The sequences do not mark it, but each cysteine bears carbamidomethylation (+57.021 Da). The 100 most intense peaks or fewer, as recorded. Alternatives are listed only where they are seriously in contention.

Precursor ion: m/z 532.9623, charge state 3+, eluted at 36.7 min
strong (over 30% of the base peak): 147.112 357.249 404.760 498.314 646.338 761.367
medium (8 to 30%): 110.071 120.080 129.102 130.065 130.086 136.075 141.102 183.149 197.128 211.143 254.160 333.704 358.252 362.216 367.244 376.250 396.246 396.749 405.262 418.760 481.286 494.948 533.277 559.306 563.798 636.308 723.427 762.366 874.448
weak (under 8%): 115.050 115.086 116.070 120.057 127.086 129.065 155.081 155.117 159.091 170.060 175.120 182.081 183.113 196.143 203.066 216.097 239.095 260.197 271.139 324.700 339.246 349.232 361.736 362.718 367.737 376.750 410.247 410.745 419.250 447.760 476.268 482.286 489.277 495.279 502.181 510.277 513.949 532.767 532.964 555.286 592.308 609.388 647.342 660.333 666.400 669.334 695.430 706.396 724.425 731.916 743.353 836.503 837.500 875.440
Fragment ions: 147.112 y1, 260.197 y2, 357.249 y3, 559.306 y5, 646.338 y6, 761.367 y7, 874.448 y8, 254.160 b2, 367.244 b3, 481.286 b4, 723.427 b5, 362.216 b5++, 836.503 b6, 418.760 b6++, 476.268 b7++, 669.334 b11++, 129.102 y1-H2O, 130.086 y1-NH3, 743.353 y7-H2O, 349.232 b3-H2O, 175.120 b3-H2O++, 706.396 b5-NH3, 410.247 b6-NH3++, 660.333 b11-H2O++, 339.246 a3, 695.430 a5, 532.964 parent+++, 183.149 PI-CO internal, 203.066 DS internal, 211.143 PI internal, 358.252 y3 13C, 362.718 b5++ 13C, 410.745 b6-NH3++ 13C, 482.286 b4 13C, 647.342 y6 13C, 724.425 b5 13C, 762.366 y7 13C
Candidate peptides:
1. RPINK[+114.0429]LDSSDPLK 99%
Modifications: a diglycine remnant of ubiquitin on K5 | Monoisotopic mass: 1595.8631 Da | Precursor error: +1.2 ppm | Backbone bonds with an ion: 10 of 12 | Taxon: Mus musculus | Stretches of unproven order: R1-P2, S9-D10

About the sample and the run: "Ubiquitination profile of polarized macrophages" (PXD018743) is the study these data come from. Material from Mus musculus was analysed. Conditions of this sample: material: macrophages; treatment: interleukin-4; extract: K-ε-GG ubiquitin remnant peptide enrichment. Digestion of the proteins employed trypsin. Run on Q Exactive, fragmented with HCD.